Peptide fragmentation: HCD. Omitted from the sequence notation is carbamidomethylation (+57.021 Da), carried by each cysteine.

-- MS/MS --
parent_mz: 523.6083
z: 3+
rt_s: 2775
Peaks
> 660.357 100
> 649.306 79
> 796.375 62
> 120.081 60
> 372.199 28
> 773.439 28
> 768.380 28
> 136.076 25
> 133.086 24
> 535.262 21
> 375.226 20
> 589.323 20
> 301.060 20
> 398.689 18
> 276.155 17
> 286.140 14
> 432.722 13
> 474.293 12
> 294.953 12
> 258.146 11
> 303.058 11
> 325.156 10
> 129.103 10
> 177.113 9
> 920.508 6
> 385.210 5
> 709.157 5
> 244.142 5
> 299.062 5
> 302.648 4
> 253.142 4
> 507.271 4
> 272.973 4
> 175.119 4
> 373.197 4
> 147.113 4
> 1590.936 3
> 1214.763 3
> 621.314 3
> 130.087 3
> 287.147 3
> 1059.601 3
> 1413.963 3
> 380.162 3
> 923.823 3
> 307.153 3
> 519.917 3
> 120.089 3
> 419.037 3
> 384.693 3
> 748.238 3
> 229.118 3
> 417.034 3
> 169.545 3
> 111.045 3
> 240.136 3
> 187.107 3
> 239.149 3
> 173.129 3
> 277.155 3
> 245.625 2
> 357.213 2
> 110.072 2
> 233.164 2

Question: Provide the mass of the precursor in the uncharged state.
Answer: In daltons, 1567.803, from (m/z − 1.00728) × 3.

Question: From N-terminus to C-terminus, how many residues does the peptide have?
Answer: 13 residues.

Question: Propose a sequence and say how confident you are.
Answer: RSQYNFIADVVEK - 99%

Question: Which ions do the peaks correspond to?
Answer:
660.357 y6
649.306 b5
796.375 b6
120.081 imm F
372.199 b3
773.439 y7
768.380 a6
136.076 imm Y
535.262 b4
375.226 y3
589.323 y5
398.689 b6²⁺
276.155 y2
286.140 internal-ADV
474.293 y4
258.146 y2-H2O
325.156 b5²⁺
129.103 y1-H2O
920.508 y8
385.210 internal-ADVV
244.142 b2
507.271 a4
147.113 y1
621.314 a5
130.087 y1-NH3
229.118 internal-VE
357.213 y3-H2O

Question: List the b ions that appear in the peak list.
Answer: b2, b3, b4, b5 and b6.